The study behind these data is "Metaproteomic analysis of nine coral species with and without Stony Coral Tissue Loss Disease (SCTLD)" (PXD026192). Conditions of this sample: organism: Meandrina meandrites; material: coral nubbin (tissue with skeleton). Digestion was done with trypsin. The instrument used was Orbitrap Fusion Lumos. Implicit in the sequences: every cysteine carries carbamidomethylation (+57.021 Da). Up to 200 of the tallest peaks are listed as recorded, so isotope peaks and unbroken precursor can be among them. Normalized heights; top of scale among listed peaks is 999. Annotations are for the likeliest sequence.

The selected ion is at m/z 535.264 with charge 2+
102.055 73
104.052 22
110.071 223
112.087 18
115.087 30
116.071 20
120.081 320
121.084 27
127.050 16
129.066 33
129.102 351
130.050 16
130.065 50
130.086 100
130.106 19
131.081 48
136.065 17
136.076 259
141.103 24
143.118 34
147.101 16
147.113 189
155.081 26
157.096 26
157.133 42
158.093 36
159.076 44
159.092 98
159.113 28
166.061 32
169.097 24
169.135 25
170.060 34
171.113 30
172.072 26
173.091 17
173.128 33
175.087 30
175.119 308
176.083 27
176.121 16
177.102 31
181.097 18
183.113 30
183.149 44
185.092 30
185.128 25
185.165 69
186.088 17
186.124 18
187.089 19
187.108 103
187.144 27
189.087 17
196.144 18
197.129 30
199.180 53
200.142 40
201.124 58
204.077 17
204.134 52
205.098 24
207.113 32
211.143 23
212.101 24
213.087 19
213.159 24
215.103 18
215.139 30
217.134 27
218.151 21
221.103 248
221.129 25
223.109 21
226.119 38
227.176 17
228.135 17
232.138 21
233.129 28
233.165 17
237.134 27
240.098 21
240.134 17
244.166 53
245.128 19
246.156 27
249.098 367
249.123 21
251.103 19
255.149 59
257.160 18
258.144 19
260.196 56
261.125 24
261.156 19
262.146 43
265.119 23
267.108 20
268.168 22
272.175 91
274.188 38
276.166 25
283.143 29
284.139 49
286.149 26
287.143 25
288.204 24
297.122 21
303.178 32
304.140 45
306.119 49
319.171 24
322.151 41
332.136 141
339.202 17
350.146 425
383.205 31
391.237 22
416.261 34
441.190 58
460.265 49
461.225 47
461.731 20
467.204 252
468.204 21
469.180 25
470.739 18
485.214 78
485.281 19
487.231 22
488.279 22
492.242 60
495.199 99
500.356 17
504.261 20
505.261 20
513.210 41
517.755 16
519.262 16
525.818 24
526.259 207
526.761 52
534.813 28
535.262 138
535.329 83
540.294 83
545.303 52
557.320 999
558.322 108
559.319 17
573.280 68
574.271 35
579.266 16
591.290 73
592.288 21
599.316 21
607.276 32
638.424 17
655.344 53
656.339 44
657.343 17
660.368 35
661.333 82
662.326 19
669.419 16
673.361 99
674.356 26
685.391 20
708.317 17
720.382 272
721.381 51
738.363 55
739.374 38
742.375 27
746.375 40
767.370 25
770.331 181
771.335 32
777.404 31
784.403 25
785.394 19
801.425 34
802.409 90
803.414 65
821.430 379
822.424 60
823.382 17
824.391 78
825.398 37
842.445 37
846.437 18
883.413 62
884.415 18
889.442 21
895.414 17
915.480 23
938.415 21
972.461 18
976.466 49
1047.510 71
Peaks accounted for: y1 = 175.119 | y2 = 274.188 | y3 = 460.265 | y4 = 557.320 | y5 = 720.382 | y6 = 821.430 | b2 = 249.098 | b3 = 350.146 | b4 = 513.210 | b7 = 895.414 | y1-NH3 = 158.093 | y2-NH3 = 257.160 | y4-NH3 = 540.294 | y7-H2O²⁺ = 470.739 | b3-H2O = 332.136 | b4-H2O = 495.199 | b5-NH3²⁺ = 297.122 | a2 = 221.103 | a3 = 322.151 | a4 = 485.214 | parent-H2O²⁺ = 526.259 | parent²⁺ = 535.262 | int(YP-CO) = 233.129 | int(YP) = 261.125 | int(TY) = 265.119 | int(PW) = 284.139 | int(PWV) = 383.205 | imm(H) = 110.071 | imm(R-NH3) = 112.087 | imm(Y) = 136.076 | imm(W) = 159.092 | y1 isotope = 176.121 | parent-H2O²⁺ isotope = 526.761 | y4 isotope = 558.322 | y5 isotope = 721.381
Assignment: [Gln->pyro-Glu]-QHTYPWVR
Conf.: confident
Competing matches: none in contention
Modifications: cyclisation to pyroglutamate on the N-terminus; Explained intensity: 43%; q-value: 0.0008; Order not fixed by the main ion series: Q1-H2